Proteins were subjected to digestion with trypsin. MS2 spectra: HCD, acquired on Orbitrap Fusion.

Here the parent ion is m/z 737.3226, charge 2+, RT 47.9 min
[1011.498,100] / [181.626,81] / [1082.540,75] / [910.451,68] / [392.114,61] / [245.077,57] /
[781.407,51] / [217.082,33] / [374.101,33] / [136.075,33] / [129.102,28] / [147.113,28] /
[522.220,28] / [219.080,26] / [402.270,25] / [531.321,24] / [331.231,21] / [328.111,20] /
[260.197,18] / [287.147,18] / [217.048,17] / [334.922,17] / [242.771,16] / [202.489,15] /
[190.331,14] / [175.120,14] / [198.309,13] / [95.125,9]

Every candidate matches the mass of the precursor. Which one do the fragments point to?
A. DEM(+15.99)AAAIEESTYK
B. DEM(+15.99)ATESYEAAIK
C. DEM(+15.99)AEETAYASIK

B (DEM(+15.99)ATESYEAAIK).

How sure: very high
What each peak is: 147.113: y1 | 260.197: y2 | 331.231: y3 | 402.270: y4 | 531.321: y5 | 781.407: y7 | 910.451: y8 | 1011.498: y9 | 1082.540: y10 | 245.077: b2 | 392.114: b3 | 129.102: y1-H2O | 328.111: b3-CH4SO | 374.101: b3-H2O | 217.082: a2 | 219.080: int M(+15.99)A | 136.075: Y immonium